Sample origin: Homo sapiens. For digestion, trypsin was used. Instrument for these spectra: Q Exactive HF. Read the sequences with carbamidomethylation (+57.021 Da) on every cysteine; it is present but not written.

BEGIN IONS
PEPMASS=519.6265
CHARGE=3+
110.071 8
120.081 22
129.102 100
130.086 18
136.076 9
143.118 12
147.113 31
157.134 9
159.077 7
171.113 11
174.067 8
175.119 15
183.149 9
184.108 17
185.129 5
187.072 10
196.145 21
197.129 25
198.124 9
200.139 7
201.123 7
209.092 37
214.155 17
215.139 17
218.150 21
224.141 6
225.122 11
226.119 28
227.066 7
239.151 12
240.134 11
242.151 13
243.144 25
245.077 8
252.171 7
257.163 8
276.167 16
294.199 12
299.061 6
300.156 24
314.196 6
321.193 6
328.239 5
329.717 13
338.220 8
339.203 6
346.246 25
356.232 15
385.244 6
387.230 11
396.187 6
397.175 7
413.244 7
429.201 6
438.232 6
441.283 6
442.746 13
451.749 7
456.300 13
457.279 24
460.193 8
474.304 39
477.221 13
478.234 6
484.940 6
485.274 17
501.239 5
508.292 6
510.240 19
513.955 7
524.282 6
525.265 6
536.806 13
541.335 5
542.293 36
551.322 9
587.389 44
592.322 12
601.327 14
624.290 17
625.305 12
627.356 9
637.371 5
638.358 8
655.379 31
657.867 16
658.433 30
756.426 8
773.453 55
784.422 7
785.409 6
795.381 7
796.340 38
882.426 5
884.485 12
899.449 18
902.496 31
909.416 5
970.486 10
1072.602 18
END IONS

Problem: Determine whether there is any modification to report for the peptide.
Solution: No reportable modification.

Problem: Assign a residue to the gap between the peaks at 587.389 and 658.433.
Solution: A residue mass of 71.037, that of alanine (A), matches the observed gap of 71.044.

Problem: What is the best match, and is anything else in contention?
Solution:
1) NKLEGLEDALQKAK (prob. 0.99)

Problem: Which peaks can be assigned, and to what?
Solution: y1-H2O = 129.102; y7 = 773.453; y5 = 587.389; y4 = 474.304; b5 = 542.293; y8 = 902.496; b6 = 655.379; y1 = 147.113; y6 = 658.433; b2-NH3 = 226.119; y3 = 346.246; b2 = 243.144; y4-NH3 = 457.279; int. LEG = 300.156; y2 = 218.150; b8 = 899.449; y10 = 1072.602; y1-NH3 = 130.086; int. LQ-CO = 214.155; b4 = 485.274; y12++ = 657.867; b3 = 356.232; y11++ = 601.327; y6++ = 329.717; int. LQ = 242.151; y10++ = 536.806; y8-H2O++ = 442.746; int. GL-CO = 143.118; y11-H2O++ = 592.322; y8-H2O = 884.485; y5++ = 294.199; y7++ = 387.230; int. GL = 171.113; int. EG = 187.072; b9 = 970.486; int. AL-CO = 157.134; int. QK = 257.163; b6-NH3 = 638.358; y7-NH3 = 756.426; int. ED = 245.077; b3-H2O = 338.220; b7 = 784.422; y8++ = 451.749; int. EG-CO = 159.077; p-NH3+++ = 513.955; y2-NH3 = 201.123; int. ED-H2O = 227.066; y2-H2O = 200.139; int. ALQK = 441.283; y9++ = 508.292; b5-NH3 = 525.265; b3-NH3 = 339.203; b5-H2O = 524.282; int. EGLE = 429.201; int. AL = 185.129; b8-NH3 = 882.426; b6-H2O = 637.371

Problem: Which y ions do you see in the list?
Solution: y1, y2, y3, y4, y5, y6, y7, y8, y9, y10, y11 and y12.

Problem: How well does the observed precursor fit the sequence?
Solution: The calculated m/z equals 519.6263; accordingly, the error equals +0.4 ppm.